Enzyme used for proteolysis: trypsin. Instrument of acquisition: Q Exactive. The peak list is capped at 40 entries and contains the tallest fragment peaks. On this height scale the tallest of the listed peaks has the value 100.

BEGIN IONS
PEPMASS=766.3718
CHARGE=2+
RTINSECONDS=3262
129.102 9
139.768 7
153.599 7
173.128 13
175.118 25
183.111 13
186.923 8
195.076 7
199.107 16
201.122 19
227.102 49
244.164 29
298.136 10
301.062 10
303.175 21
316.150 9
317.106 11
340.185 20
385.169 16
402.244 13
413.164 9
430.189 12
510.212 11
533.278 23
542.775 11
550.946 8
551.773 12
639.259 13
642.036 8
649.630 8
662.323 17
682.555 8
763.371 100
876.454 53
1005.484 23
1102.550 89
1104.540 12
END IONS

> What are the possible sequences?
LSDNPEITEMVQR, confident

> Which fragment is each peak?
y1: 175.118
y2: 303.175
y3: 402.244
y4: 533.278
y5: 662.323
y6: 763.371
y7: 876.454
y8: 1005.484
y9: 1102.550
y9^2: 551.773
b2: 201.122
b3: 316.150
b4: 430.189
y9-H2O^2: 542.775
b2-H2O: 183.111
b3-H2O: 298.136
b4-NH3: 413.164
b5-NH3: 510.212
b6-NH3: 639.259
a2: 173.128
int(PE-CO): 199.107
int(PE): 227.102
int(SDN): 317.106
int(PEI): 340.185

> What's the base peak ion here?
The peak at m/z 763.371 is the ion y6, which here means the last 6 residues (TEMVQR), charge 1+.

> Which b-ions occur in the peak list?
b2, b3 and b4.

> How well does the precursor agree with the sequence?
Computed m/z 766.3747, giving -3.8 ppm error.

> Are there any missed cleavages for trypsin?
It has none.